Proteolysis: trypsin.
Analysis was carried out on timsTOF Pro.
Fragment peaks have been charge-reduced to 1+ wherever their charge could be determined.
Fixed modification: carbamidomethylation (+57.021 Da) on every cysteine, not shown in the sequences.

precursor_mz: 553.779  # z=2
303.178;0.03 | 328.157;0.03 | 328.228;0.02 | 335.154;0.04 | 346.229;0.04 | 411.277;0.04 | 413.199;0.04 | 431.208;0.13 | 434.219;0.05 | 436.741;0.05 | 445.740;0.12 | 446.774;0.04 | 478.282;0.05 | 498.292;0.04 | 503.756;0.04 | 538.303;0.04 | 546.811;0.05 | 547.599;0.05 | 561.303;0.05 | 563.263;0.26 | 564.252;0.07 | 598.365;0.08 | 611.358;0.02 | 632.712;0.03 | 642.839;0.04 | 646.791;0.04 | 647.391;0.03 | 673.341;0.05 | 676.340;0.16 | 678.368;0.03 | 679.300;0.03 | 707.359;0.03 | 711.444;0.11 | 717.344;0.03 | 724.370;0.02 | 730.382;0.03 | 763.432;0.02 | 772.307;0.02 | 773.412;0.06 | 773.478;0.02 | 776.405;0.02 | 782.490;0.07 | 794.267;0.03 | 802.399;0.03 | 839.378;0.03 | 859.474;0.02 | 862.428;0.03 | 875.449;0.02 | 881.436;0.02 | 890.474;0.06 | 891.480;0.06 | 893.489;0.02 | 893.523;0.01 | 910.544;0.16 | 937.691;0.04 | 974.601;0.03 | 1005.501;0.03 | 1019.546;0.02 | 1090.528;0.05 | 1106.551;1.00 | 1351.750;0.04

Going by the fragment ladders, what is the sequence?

Precursor m/z 553.779, charge 2+, neutral mass 1105.543 Da.

Here is the y series, read from the C-terminus and starting from water plus a proton (19.018):
y2 335.154: +316.136 = maybe C(+57.02) + R; order not shown
y3 434.219: +99.065 = V
y4 563.263: +129.044 = E
y5 676.340: +113.077 = L/I
y 890.474: +214.134 = maybe L/I + T; order not shown
y 1005.501: +115.027 = D
Between the last y ion and the whole peptide (MH+): 101.05 = T

b series read N-terminus first; origin at a proton (1.007):
b 431.208: +430.201 = residues not identified by this step
b 673.341: +242.133 = maybe E + L/I, or K + N; order not shown
Last b ion to whole peptide (MH+, less water): 415.20 = residues not identified by this step

So far the sequence reads TD{214.134}LEV{316.136}, with masses in place of the unread parts. Any L could be I.

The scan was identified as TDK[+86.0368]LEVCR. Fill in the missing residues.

K[+86.0368] accounts for the 214.134 gap (calc. 214.132).
C[+57.0215]R accounts for the 316.136 gap (calc. 316.132).
Peptide mass: 1105.544 Da (calculated).

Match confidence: probable
Matched peaks:
335.154  y2
413.199  b3-H2O
431.208  b3
434.219  y3
436.741  y6-H2O++
445.740  y6++
563.263  y4
673.341  b5
676.340  y5
890.474  y6
891.480  y6 isotope
1005.501  y7
1106.551  parent